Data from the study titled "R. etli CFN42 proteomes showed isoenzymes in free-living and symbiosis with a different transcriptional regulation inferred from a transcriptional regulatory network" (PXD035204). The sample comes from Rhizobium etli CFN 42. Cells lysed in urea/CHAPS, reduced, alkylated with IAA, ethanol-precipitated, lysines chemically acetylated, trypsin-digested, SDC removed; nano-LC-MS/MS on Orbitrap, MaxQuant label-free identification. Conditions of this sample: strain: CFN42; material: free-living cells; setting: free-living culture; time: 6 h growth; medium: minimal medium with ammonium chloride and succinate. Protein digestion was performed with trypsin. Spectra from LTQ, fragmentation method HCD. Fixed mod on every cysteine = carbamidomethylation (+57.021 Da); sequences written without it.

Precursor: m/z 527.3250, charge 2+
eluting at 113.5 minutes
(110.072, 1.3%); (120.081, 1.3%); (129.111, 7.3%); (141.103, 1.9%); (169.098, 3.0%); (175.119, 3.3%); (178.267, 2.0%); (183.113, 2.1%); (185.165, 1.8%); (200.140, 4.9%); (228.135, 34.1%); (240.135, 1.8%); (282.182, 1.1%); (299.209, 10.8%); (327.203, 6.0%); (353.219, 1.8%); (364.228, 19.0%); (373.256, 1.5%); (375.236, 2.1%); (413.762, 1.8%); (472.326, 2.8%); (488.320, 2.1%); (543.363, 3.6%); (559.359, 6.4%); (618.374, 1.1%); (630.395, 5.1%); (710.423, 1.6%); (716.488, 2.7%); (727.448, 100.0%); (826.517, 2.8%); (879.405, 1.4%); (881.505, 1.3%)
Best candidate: GGLVPAAIISR
Confidence in the match: confident
Calculated mass: 1052.6342 Da; Intensity explained: 87%; Bond coverage: 7 of 10; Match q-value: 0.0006
Fragment ions: 141.10 -> internal PA-CO, 169.10 -> internal PA, 175.12 -> y1, 200.14 -> a3, 228.14 -> b3, 240.14 -> internal PAA, 299.21 -> a4, 327.20 -> b4, 353.22 -> internal PAAI, 364.23 -> y7++, 375.24 -> y3, 413.76 -> y8++, 488.32 -> y4, 559.36 -> y5, 630.40 -> y6, 710.42 -> y7-NH3, 727.45 -> y7, 826.52 -> y8